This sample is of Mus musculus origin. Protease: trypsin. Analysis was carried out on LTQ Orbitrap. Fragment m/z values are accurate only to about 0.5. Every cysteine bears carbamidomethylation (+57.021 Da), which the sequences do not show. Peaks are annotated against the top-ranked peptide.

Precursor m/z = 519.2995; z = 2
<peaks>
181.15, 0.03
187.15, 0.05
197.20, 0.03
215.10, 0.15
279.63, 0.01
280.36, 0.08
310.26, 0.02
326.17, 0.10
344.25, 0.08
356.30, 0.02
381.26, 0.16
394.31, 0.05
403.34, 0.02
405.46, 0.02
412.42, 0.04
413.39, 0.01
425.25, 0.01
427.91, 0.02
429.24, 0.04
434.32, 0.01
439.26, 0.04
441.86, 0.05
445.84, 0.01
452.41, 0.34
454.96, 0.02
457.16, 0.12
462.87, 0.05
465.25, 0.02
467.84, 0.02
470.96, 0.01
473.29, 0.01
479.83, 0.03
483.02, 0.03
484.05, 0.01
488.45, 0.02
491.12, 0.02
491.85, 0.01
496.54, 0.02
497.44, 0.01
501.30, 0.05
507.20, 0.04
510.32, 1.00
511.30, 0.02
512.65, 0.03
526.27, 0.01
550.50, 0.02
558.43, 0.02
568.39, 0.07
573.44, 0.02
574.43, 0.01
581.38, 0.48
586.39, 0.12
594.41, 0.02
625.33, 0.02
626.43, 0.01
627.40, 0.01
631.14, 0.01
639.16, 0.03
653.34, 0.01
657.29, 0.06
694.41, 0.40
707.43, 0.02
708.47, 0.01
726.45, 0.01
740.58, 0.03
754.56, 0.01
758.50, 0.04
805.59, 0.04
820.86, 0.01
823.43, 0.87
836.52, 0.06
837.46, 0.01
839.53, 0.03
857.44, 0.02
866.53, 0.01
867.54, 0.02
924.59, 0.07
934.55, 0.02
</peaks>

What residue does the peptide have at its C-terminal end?
R, that is, arginine.

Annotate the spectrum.
| m/z | ion |
|---|---|
| 181.15 | y1 |
| 280.36 | y2 |
| 381.26 | y3 |
| 452.41 | y4 |
| 581.38 | y5 |
| 694.41 | y6 |
| 823.43 | y7 |
| 412.42 | y7++ |
| 924.59 | y8 |
| 462.87 | y8++ |
| 215.10 | b2 |
| 344.25 | b3 |
| 457.16 | b4 |
| 586.39 | b5 |
| 657.29 | b6 |
| 758.50 | b7 |
| 857.44 | b8 |
| 805.59 | y7-H2O |
| 197.20 | b2-H2O |
| 326.17 | b3-H2O |
| 439.26 | b4-H2O |
| 568.39 | b5-H2O |
| 839.53 | b8-H2O |
| 187.15 | a2 |
| 510.32 | precursor-H2O++ |

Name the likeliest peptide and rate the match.
1) LTELEATVR[+6.0201]: 99%

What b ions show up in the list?
b2, b3, b4, b5, b6, b7 and b8.

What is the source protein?
Dynactin subunit 2 (Dctn2, Q99KJ8), residues 232 to 240.

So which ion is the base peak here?
The signal at m/z 510.32 is annotated precursor-H2O++: the whole peptide after loss of water.

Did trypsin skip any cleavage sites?
None present.